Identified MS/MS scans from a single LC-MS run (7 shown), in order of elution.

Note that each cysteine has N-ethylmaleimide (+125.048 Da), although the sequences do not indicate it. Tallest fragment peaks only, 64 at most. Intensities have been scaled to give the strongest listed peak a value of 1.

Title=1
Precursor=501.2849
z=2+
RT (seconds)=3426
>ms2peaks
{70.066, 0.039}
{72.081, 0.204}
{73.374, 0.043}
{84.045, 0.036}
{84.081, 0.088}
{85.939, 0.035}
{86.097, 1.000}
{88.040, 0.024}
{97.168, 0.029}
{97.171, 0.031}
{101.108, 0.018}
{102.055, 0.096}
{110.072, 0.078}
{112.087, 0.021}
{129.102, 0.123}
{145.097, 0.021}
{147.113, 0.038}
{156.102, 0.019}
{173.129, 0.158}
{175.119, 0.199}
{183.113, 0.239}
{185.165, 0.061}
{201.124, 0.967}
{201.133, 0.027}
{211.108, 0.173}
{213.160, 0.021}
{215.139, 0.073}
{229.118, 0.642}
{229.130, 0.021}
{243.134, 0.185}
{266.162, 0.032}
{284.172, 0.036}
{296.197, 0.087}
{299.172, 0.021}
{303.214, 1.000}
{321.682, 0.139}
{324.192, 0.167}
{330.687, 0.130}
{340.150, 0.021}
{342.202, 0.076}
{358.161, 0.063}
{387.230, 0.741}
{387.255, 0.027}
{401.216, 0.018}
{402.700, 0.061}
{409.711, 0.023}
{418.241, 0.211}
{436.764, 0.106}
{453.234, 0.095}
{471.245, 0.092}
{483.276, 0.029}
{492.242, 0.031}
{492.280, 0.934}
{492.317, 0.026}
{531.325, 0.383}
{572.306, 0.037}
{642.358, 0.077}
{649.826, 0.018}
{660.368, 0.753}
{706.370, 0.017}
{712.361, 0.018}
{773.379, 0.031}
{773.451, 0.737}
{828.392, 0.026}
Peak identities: 72.08 imm. V, 84.05 imm. E-H2O, 84.08 imm. K-NH3, 86.10 imm. L/I, 88.04 imm. D, 101.11 imm. K, 102.06 a1, 112.09 imm. R-NH3, 175.12 y1, 185.17 int(VI-CO), 201.12 a2, 211.11 b2-H2O, 213.16 int(VI), 215.14 int(IE-CO), 229.12 b2, 243.13 int(IE), 303.21 y2, 321.68 y5-H2O^2, 324.19 b3-H2O, 330.69 y5^2, 340.15 int(EID-H2O), 342.20 b3, 358.16 int(EID), 387.23 y6^2, 401.22 y3-NH3, 418.24 y3, 436.76 y7^2, 453.23 b4-H2O, 471.25 b4, 492.28 precursor-H2O^2, 531.33 y4, 642.36 y5-H2O, 660.37 y5, 773.45 y6
Match: EVIEIDKR 99%
Error: -0.1 ppm
Intensity explained: 87%
Backbone bonds with an ion: 7 of 7

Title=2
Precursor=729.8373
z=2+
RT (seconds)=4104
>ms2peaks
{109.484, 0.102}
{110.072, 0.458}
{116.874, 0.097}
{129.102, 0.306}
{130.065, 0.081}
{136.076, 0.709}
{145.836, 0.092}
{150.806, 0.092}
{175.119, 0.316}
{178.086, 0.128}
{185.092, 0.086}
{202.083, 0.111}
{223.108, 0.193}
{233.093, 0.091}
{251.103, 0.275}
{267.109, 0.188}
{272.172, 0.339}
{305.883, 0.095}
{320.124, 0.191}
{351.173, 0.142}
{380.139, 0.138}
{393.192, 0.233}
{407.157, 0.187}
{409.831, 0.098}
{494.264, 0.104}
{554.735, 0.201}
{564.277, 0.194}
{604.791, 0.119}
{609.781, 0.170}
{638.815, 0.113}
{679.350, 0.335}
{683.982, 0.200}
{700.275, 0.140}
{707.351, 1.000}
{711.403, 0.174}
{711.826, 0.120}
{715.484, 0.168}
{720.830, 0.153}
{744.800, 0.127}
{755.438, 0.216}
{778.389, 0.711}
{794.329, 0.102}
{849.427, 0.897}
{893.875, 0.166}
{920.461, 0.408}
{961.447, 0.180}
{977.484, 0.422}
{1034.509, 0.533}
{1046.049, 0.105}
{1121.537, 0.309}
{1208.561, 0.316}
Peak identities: 136.08 imm. Y, 175.12 y1, 202.08 int(SGG), 223.11 a2, 233.09 b2-H2O, 251.10 b2, 320.12 b3-H2O, 393.19 y3, 407.16 b4-H2O, 604.79 y14^2, 707.35 y7, 720.83 precursor-H2O^2, 778.39 y8, 849.43 y9, 920.46 y10, 977.48 y11, 1034.51 y12, 1121.54 y13, 1208.56 y14
Match: YSSSGGAAAGSGISMR 99%
Error: +2.2 ppm
Intensity explained: 58%
Backbone bonds with an ion: 10 of 15

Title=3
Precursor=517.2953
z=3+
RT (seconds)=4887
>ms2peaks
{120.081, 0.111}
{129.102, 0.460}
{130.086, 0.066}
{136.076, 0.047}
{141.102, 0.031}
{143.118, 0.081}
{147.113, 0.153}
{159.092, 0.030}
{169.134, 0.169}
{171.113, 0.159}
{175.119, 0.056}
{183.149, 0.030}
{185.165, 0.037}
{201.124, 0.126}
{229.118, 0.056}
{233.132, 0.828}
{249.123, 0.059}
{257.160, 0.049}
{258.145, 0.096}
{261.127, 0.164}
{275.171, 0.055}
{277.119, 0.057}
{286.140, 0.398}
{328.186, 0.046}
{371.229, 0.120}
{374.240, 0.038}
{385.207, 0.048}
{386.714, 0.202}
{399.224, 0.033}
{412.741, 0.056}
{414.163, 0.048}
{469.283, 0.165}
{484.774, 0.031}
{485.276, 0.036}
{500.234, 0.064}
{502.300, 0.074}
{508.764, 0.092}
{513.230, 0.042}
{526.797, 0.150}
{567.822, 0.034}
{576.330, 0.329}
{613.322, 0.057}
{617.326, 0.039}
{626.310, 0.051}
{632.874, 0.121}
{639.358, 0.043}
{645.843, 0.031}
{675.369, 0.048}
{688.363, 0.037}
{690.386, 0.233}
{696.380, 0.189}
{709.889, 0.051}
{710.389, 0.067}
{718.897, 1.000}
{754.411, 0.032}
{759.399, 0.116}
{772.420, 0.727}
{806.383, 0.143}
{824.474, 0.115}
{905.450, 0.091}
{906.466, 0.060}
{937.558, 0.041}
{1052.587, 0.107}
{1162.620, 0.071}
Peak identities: 129.10 y1-H2O, 130.09 y1-NH3, 143.12 a2, 147.11 y1, 171.11 b2, 201.12 int(DI-CO), 229.12 int(DI), 257.16 y2-H2O, 258.15 a3, 275.17 y2, 286.14 b3, 328.19 int(DIV), 371.23 a4, 374.24 y3, 385.21 int(GDIV), 399.22 b4, 412.74 y8^2, 469.28 y9^2, 485.28 y5-NH3, 502.30 y5, 526.80 y10^2, 567.82 y11-NH3^2, 576.33 y11^2, 613.32 b6, 632.87 y12^2, 639.36 y6, 690.39 y13^2, 696.38 y7, 709.89 y14-H2O^2, 710.39 y14-NH3^2, 718.90 y14^2, 824.47 y8, 937.56 y9, 1052.59 y10
Match: IGDIVDIKGHGAVQK 99%
Error: +1.1 ppm
Intensity explained: 58%
Backbone bonds with an ion: 13 of 14

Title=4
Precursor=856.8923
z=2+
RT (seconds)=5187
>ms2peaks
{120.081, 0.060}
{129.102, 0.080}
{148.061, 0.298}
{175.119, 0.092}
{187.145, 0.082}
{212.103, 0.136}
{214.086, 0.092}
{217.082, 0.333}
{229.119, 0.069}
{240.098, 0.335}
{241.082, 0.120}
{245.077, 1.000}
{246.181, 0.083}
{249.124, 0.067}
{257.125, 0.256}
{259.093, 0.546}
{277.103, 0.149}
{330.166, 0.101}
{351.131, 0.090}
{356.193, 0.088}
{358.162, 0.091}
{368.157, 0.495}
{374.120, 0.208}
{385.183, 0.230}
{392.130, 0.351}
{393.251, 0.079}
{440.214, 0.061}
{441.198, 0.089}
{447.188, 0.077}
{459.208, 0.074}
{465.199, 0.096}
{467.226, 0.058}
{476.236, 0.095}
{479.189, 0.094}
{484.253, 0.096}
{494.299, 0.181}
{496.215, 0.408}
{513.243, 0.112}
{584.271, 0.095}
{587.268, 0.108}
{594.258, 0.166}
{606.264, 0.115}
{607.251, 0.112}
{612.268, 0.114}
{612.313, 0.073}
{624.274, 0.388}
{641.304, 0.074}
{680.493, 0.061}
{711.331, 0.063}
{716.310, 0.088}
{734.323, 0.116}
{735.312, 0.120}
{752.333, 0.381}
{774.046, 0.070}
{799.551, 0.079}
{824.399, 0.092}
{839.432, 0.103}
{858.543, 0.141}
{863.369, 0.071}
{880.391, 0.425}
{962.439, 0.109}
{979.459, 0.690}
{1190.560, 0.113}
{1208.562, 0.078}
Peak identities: 148.06 y1, 212.10 a2, 217.08 int(DE-CO), 229.12 int(ID), 240.10 b2, 245.08 int(DE), 257.13 int(QQ), 259.09 y2-H2O, 277.10 y2, 330.17 int(TID), 351.13 b3-NH3, 356.19 int(QQV), 358.16 int(IDE), 368.16 b3, 374.12 y3-H2O, 385.18 int(QQQ), 392.13 y3, 459.21 int(TIDE), 479.19 b4-NH3, 484.25 int(QQQV), 496.22 b4, 513.24 int(QQQQ), 606.26 y5, 607.25 b5-NH3, 624.27 b5, 716.31 y6-H2O, 734.32 y6, 735.31 b6-NH3, 752.33 b6, 863.37 b7-NH3, 880.39 b7, 962.44 b8-NH3, 979.46 b8, 1190.56 b10-H2O, 1208.56 b10
Match: [Gln->pyro-Glu]-QQQQQQQVQTIDEE 99%
Error: +3.0 ppm
Intensity explained: 76%
Backbone bonds with an ion: 12 of 13

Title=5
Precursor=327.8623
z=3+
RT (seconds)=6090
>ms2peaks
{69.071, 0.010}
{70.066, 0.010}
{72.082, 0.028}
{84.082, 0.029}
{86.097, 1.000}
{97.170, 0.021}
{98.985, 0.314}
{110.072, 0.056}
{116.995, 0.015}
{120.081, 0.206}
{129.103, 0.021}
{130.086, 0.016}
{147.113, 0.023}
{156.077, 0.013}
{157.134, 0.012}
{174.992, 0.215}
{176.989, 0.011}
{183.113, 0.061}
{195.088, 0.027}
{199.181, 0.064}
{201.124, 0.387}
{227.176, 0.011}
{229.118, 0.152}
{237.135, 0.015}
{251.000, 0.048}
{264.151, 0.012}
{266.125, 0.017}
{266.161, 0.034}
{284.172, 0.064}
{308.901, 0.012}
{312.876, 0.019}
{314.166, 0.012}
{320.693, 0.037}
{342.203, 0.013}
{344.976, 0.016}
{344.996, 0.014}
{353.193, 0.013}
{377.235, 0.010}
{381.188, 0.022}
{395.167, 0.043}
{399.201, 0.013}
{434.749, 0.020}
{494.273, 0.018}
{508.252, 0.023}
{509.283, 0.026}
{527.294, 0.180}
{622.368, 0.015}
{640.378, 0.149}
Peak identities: 72.08 imm. V, 84.08 imm. K-NH3, 86.10 imm. L/I, 110.07 imm. H, 129.10 y1-H2O, 130.09 y1-NH3, 147.11 y1, 199.18 int(IL-CO), 201.12 a2, 227.18 int(IL), 229.12 b2, 237.14 int(VH), 264.15 y5^2, 266.16 y2-H2O, 284.17 y2, 320.69 y6^2, 342.20 b3, 377.24 y7^2, 381.19 int(GSVH), 434.75 y8^2, 509.28 y5-H2O, 527.29 y5, 622.37 y6-H2O, 640.38 y6
Match: LDILGSVHK 99%
Error: -0.4 ppm
Intensity explained: 67%
Backbone bonds with an ion: 6 of 8

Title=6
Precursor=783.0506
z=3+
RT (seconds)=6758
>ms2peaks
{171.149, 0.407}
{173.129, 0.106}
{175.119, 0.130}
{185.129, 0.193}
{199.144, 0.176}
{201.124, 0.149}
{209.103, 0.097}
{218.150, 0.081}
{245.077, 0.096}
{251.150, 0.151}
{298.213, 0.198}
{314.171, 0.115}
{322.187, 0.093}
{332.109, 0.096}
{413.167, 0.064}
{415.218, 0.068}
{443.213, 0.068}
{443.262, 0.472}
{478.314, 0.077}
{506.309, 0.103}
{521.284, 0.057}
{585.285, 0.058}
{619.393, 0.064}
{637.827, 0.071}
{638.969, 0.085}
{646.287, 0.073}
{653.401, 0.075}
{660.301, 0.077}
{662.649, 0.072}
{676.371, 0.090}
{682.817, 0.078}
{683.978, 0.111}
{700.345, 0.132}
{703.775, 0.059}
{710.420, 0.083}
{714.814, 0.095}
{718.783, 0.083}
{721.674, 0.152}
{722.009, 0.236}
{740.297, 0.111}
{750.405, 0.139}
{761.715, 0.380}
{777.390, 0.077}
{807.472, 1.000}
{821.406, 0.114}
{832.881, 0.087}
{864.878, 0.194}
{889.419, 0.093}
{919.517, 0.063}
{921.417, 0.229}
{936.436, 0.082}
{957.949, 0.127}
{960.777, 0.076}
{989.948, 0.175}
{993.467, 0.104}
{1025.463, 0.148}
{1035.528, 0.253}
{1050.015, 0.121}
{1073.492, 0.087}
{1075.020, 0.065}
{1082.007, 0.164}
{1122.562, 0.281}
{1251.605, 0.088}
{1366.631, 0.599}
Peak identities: 175.12 y1, 185.13 b2, 298.21 b3, 322.19 int(LAH), 478.31 a5, 506.31 b5, 521.28 y4, 619.39 b6, 637.83 b11^2, 646.29 y10^2, 682.82 y11-CH4SO^2, 683.98 y16^3, 714.81 y11^2, 721.67 y17^3, 722.01 y17^3 M+1, 761.72 precursor-CH4SO^3, 821.41 y6, 832.88 y13-CH4SO^2, 864.88 y13^2, 889.42 y14-CH4SO^2, 919.52 b8, 921.42 y14^2, 936.44 y7, 957.95 y15-CH4SO^2, 989.95 y15^2, 993.47 y16-CH4SO^2, 1025.46 y16^2, 1050.02 y17-CH4SO^2, 1073.49 y8, 1082.01 y17^2
Match: AILAHIYHHAM[Oxidation]HDNWFQAR 99%
Error: +3.0 ppm
Intensity explained: 41%
Backbone bonds with an ion: 12 of 18

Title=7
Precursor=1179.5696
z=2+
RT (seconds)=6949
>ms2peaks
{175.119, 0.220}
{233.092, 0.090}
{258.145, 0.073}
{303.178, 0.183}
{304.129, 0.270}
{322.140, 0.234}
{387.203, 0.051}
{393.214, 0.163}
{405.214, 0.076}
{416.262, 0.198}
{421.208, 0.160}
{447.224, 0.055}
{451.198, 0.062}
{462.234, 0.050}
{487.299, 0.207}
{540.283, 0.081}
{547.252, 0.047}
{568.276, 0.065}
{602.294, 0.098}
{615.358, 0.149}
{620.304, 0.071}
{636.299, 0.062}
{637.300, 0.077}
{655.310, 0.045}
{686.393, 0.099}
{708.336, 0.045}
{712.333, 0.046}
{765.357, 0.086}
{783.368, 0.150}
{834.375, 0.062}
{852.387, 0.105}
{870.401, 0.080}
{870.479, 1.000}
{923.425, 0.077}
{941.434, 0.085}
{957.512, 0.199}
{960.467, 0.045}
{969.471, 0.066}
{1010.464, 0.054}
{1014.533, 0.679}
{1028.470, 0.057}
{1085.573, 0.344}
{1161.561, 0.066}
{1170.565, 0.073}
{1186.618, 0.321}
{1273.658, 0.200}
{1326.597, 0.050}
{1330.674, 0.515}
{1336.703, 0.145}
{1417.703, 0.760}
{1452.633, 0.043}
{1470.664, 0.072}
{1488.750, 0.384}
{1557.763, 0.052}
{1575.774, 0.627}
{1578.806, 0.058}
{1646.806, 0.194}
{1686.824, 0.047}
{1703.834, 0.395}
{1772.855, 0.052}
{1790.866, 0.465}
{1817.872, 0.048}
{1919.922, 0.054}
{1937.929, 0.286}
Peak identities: 175.12 y1, 233.09 b2-H2O, 258.15 int(SAV), 303.18 y2, 304.13 b3-H2O, 322.14 b3, 393.21 a4, 405.21 int(SAVF), 416.26 y3, 421.21 b4, 487.30 y4, 540.28 a5, 568.28 b5, 615.36 y5, 637.30 b6-H2O, 655.31 b6, 686.39 y6, 712.33 b7, 765.36 b8-H2O, 783.37 b8, 852.39 b9-H2O, 870.40 b9, 870.48 y8, 923.43 b10-H2O, 941.43 b10, 957.51 y9, 960.47 y21-H2O^2, 969.47 y21^2, 1010.46 b11-H2O, 1014.53 y10, 1028.47 b11, 1085.57 y11, 1170.57 precursor-H2O^2, 1186.62 y12, 1273.66 y13, 1326.60 b15-H2O, 1330.67 y14, 1417.70 y15, 1470.66 b17-H2O, 1488.75 y16, 1557.76 y17-H2O, 1575.77 y17, 1646.81 y18, 1703.83 y19, 1772.86 y20-H2O, 1790.87 y20, 1919.92 y21-H2O, 1937.93 y21
Match: YSAVFSGASASGSTAGSPSAQALQR 99%
Error: -0.1 ppm
Intensity explained: 91%
Backbone bonds with an ion: 21 of 24

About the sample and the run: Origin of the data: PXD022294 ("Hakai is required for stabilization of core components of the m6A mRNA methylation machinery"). Sample origin: Drosophila melanogaster. The sample: strain: S2R+; material: cells; genotype: control knockdown (lacZ dsRNA). Peptides were produced with trypsin as the protease. Fragmentation by HCD; spectra measured on Q Exactive Plus.